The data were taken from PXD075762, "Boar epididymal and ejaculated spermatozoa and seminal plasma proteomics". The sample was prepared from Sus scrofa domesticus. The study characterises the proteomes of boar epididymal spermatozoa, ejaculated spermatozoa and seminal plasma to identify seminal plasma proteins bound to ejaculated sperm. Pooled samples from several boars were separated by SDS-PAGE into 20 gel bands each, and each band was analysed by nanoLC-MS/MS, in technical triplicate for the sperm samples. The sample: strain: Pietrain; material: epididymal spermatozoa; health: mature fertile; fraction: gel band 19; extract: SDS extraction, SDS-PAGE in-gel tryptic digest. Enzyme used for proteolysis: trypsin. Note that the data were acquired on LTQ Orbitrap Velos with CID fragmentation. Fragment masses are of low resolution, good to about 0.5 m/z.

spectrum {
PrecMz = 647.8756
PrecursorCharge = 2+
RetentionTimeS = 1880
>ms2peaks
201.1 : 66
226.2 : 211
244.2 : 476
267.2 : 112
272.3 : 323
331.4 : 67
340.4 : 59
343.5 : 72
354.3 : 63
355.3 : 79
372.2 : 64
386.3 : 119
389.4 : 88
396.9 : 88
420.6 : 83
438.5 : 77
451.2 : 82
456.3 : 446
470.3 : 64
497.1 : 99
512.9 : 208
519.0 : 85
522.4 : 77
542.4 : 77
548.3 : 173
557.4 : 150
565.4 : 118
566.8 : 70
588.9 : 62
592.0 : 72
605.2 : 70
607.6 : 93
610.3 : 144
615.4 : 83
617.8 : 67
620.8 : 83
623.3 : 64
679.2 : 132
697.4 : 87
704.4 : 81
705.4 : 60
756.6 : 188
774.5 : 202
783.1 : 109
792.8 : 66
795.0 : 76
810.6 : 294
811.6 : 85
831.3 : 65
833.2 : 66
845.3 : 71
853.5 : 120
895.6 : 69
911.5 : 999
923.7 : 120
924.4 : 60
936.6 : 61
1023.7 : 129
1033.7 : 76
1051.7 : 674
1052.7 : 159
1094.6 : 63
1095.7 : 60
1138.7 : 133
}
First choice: RPSTPASLLQPK (secure)
PTMs: none | Chemical formula: C57H99N17O17 | Theoretical neutral mass: 1293.7405 Da | Precursor error: -3.0 ppm | Precursor neutral mass: 1293.737 Da
Annotation:
mz,ion
226.2,a2 or y2-H2O
244.2,y2
343.5,y6^2
354.3,y3-H2O
355.3,y3-NH3
372.2,y3
522.4,b5-NH3
610.3,b6
697.4,b7
756.6,y7
810.6,b8
811.6,b8 13C
853.5,y8
895.6,a9
923.7,b9
936.6,y9-H2O
1023.7,y10-H2O or a10
1033.7,b10-H2O
1051.7,b10
1052.7,b10 13C
1138.7,y11